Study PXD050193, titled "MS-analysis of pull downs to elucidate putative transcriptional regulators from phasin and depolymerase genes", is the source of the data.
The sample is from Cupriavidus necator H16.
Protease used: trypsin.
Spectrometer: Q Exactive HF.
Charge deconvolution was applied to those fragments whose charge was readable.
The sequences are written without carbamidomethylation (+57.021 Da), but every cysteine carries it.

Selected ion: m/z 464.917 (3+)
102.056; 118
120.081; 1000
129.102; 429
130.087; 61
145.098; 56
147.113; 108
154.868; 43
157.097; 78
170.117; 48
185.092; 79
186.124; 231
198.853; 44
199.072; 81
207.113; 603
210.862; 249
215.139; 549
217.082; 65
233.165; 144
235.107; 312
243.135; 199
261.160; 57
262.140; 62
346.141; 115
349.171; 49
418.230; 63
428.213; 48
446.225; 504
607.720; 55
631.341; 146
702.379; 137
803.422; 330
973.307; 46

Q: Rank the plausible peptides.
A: IESFITAGKPSDK (99%)

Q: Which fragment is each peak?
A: 102.056 [imm. E], 120.081 [imm. F], 129.102 [y(1)-H2O], 130.087 [y(1)-NH3], 147.113 [y(1)], 157.097 [internal PS-CO], 185.092 [internal PS], 186.124 [internal GK], 199.072 [internal ES-H2O], 207.113 [internal SF-CO], 215.139 [a(2)], 217.082 [internal ES], 233.165 [internal FI-CO], 235.107 [internal SF], 243.135 [b(2)], 261.160 [internal FI], 262.140 [y(2)], 349.171 [y(3)], 428.213 [y(4)-H2O], 446.225 [y(4)], 631.341 [y(6)], 702.379 [y(7)], 803.422 [y(8)]

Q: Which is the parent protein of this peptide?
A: ABC-type transporter, periplasmic component (H16_B2502, Q0JY90), residues 157 to 169.

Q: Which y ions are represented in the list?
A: y1, y2, y3, y4, y6, y7 and y8.

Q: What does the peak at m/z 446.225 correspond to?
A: mz=446.225; ion=y(4); description=the last 4 residues (PSDK), charge 1+

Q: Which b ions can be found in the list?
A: b2.